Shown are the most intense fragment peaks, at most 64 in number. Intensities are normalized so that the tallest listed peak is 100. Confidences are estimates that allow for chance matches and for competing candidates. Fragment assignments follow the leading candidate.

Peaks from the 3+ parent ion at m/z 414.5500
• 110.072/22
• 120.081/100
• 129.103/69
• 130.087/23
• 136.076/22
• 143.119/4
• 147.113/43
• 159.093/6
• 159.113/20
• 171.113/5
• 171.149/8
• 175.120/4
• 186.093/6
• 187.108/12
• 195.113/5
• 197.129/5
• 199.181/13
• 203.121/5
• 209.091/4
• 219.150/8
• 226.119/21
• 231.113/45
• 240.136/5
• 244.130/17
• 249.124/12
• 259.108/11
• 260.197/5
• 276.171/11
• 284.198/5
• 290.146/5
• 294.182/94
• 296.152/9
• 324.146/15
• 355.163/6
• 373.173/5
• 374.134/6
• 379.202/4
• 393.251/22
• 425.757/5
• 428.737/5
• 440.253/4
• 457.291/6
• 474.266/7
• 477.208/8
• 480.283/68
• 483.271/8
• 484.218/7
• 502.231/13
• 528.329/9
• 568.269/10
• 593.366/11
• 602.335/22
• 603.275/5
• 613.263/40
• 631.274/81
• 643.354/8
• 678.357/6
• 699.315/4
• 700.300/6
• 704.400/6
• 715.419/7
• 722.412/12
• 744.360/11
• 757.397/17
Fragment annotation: 147.11 = y1; 294.18 = y2; 393.25 = y3; 197.13 = y3^2; 480.28 = y4; 593.37 = y5; 722.41 = y6; 425.76 = y7^2; 483.27 = y8^2; 129.10 = y1-H2O; 130.09 = y1-NH3; 276.17 = y2-H2O; 704.40 = y6-H2O; 474.27 = y8-H2O^2; 259.11 = b2-H2O; 374.13 = b3-H2O; 502.23 = b4-H2O; 631.27 = b5-H2O; 744.36 = b6-H2O; 373.17 = b6-NH3^2; 249.12 = a2; 159.11 = int(SV-CO); 187.11 = int(SV); 244.13 = int(DK); 120.08 = imm. F
ID: EFDKELSVFK [probable, 90%]
Mods: none; Precursor error: -4.7 ppm; Measured neutral mass: 1240.628 Da

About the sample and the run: Sampled organism(s): Homo sapiens. Peptides were fragmented with HCD.